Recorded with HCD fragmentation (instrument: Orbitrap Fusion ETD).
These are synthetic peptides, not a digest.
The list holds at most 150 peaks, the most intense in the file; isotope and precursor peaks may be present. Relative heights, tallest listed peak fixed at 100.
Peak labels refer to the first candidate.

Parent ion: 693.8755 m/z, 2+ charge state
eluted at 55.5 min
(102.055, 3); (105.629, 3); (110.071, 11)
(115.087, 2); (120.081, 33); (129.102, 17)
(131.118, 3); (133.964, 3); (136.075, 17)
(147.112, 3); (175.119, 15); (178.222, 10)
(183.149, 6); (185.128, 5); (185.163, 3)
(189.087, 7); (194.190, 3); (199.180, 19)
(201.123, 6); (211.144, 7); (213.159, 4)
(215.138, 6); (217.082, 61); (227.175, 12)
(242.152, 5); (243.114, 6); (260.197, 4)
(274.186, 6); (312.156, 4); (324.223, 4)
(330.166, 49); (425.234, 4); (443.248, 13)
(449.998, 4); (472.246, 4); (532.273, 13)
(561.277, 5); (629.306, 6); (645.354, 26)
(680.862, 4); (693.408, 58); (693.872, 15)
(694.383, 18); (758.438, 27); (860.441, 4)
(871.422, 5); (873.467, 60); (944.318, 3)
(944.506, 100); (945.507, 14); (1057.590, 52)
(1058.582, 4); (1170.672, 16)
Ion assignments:
y1 +R: 175.119
y2 +V: 274.186
y4 +EE: 532.273
y5 +L: 645.354
y6 +I: 758.438
y7 +D: 873.467
y8 +A: 944.506
y9 +L: 1057.590
y10 +L: 1170.672
b2 +SE: 217.082
b3 +L: 330.166
b4 +L: 443.248
b6 +AD: 629.306
b3-H2O: 312.156
b4-H2O: 425.234
a2: 189.087
precursor++: 693.872
int(LA): 185.128
int(LL-CO): 199.180
int(LL): 227.175
imm(E): 102.055
precursor++ iso1: 694.383
y8 iso1: 945.507
y9 iso1: 1058.582
First choice: SELLADILEEVR
Match probability: 0.99
Other possibilities: n/a
Modified residues: none
Elemental formula: C60H103N15O22
Error: -2.7 ppm
Intensity explained: 69%
Backbone bonds with an ion: 9 of 11
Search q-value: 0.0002
Specificity: one end was not made by the enzyme